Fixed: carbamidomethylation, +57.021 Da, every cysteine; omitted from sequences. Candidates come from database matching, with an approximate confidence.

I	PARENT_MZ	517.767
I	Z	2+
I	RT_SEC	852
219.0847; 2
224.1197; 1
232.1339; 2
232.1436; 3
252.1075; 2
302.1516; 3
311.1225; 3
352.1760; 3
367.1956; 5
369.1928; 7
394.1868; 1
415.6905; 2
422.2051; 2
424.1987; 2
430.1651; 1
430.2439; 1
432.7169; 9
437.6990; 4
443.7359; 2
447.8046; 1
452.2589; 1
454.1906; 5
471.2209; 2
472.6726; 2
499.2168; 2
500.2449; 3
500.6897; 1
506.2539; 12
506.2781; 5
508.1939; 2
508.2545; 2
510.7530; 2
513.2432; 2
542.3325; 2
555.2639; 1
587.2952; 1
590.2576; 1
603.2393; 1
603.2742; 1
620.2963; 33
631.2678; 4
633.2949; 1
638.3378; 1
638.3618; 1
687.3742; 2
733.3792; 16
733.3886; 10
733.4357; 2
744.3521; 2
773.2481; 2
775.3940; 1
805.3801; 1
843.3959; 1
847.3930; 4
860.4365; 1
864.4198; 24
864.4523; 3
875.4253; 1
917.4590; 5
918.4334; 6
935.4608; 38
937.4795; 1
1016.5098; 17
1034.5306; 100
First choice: VAMLNHHGR
Conf.: 99%
Molecular formula: C43H71N17O11S | Calculated monoisotopic mass: 1033.5240 Da | Backbone bonds with an ion: 8 of 8 | Protein match: Anthranilate synthase component 1 (trpE, A0A0H3C9J6) | Position in protein: 355-363 | Species: Caulobacter vibrioides | Precursor neutral mass: 1033.519 Da
Interpreted peaks: 232.14 y2; 369.19 y3; 506.25 y4; 620.30 y5; 733.39 y6; 367.20 y6++; 864.42 y7; 432.72 y7++; 935.46 y8; 302.15 b3; 860.44 b8; 352.18 y3-NH3; 603.27 y5-NH3; 847.39 y7-NH3; 424.20 y7-NH3++; 918.43 y8-NH3; 843.40 b8-NH3; 422.21 b8-NH3++; 1034.53 prec; 252.11 int NH

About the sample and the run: The material is from Caulobacter vibrioides NA1000. Sample conditions: strain: NA1000; medium: PYE. The sample was digested using trypsin. Data acquired on timsTOF Pro.